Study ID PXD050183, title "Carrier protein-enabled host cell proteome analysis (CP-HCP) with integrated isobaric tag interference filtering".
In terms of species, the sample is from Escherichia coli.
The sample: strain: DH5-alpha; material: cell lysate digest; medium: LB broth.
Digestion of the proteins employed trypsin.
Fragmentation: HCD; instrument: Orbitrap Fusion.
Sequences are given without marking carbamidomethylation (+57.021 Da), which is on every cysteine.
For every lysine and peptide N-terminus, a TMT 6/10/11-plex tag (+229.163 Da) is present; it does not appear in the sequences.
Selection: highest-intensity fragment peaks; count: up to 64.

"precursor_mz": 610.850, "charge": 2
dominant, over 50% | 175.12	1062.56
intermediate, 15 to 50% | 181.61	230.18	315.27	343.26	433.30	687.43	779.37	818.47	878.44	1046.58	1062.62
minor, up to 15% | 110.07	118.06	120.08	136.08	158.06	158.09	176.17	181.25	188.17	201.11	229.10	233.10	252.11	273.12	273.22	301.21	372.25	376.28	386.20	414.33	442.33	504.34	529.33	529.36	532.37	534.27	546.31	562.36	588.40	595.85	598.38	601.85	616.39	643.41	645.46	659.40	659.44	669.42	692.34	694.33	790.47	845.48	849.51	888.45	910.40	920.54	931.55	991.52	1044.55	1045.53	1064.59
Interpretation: LVSSAMIDR (confidence 0.99)
Modified residues: only the fixed ones | Formula: C49[13C]4H94N13[15N]O16S | Calculated mass: 1219.6797 Da | Explained intensity: 47% | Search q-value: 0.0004 | Source protein: Phosphoglucomutase (pgm, P36938) | Position in protein: 349-357 | Species: Escherichia coli | Cleavage: one end was not made by the enzyme | Stretches of unproven order: none
Peak identities: 158.09 = y1-17, 175.12 = y1, 273.12 = y2-17, 315.27 = a1, 343.26 = b1, 386.20 = y3-17, 414.33 = a2, 442.33 = b2, 529.36 = b3, 534.27 = y4, 588.40 = a4, 598.38 = b4-18, 601.85 = prec-18^2, 616.39 = b4, 659.44 = a5, 669.42 = b5-18, 687.43 = b5, 692.34 = y6, 779.37 = y7, 790.47 = a6, 818.47 = b6, 878.44 = y8, 931.55 = b7, 1046.58 = b8